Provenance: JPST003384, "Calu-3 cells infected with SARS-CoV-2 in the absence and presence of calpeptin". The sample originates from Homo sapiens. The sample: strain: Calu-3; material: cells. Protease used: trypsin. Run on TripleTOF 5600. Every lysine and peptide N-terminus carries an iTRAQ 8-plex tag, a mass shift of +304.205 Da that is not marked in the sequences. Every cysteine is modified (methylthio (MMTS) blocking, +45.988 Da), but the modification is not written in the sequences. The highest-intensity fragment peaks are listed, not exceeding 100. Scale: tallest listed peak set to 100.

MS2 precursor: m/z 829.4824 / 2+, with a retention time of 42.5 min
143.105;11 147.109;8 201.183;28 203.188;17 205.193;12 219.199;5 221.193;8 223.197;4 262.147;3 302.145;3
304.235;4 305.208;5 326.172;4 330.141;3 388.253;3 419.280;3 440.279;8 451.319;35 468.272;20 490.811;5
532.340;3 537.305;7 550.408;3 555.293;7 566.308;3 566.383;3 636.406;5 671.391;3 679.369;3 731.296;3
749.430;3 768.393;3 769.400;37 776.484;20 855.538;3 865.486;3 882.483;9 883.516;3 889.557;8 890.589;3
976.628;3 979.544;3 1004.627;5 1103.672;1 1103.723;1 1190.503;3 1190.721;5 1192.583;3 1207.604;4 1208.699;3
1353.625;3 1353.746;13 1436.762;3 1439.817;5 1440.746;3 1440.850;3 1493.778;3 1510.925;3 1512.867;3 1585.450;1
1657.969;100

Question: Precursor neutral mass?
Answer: Mass (neutral) 1656.950 Da, computed as (m/z − 1.00728) × 2.

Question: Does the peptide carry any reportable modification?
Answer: Nope.

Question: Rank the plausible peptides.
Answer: YSVDIPLDK, very high

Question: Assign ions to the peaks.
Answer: 451.319: y1, 776.484: y4, 889.557: y5, 1103.672: y7, 468.272: b1, 769.400: b4, 882.483: b5, 979.544: b6, 537.305: b2-H2O, 440.279: a1, 1657.969: precursor, 326.172: DIP internal

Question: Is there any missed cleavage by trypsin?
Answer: There are none.

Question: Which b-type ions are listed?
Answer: b1, b4, b5 and b6.

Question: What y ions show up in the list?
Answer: y1, y4, y5 and y7.

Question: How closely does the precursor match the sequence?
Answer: Taking 829.4847 as the calculated m/z, the error equals -2.7 ppm.